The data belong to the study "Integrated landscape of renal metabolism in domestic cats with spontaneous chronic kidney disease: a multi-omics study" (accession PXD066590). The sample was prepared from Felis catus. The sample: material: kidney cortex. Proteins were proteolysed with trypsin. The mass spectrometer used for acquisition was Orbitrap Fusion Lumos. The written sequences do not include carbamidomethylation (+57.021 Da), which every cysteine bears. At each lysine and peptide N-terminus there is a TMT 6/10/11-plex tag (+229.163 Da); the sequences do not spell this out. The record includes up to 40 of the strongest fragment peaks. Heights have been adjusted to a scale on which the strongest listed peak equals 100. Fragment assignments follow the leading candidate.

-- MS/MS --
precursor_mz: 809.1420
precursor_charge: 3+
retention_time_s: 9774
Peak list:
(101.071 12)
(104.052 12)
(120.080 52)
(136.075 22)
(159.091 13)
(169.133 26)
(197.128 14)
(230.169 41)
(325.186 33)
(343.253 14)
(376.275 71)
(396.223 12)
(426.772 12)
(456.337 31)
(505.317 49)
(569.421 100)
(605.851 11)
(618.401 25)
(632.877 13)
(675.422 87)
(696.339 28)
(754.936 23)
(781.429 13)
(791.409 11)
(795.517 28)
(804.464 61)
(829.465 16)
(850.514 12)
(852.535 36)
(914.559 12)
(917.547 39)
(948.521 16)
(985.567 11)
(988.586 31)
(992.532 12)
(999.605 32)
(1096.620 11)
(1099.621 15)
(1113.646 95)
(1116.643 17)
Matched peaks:
ion	m/z
y1+ +K	376.275
y2+ +E	505.317
y3+ +L	618.401
y4+ +G	675.422
y5+ +E	804.464
y6+ +L	917.547
y7+ +A	988.586
y8+ +Q	1116.643
b1+ +I	343.253
b2+ +L	456.337
b3+ +L	569.421
b5+ +PE	795.517
b6+ +G	852.535
b7+ +F	999.605
b8+ +N	1113.646
y8-NH3+	1099.621
b8-NH3+	1096.620
int PV-CO	169.133
int PV	197.128
int PVQ	325.186
int PVQA	396.223
imm(Q)	101.071
imm(F)	120.080
cleaved tag	230.169
Possible peptides:
- ILLPEGFNPVQALEGLEK 99%
PTMs: only the fixed ones
Elemental formula: C107[13C]8H187N23[15N]2O31
Calculated monoisotopic mass: 2424.4034 Da
Error: +0.3 ppm
Explained intensity: 80%
Bond coverage: 15 of 17
Source protein: BEACH domain-containing protein (WDR81, A0ABI8AJJ9)
Position in protein: 720-737
Order taken from the database: P4-E5, P9-V10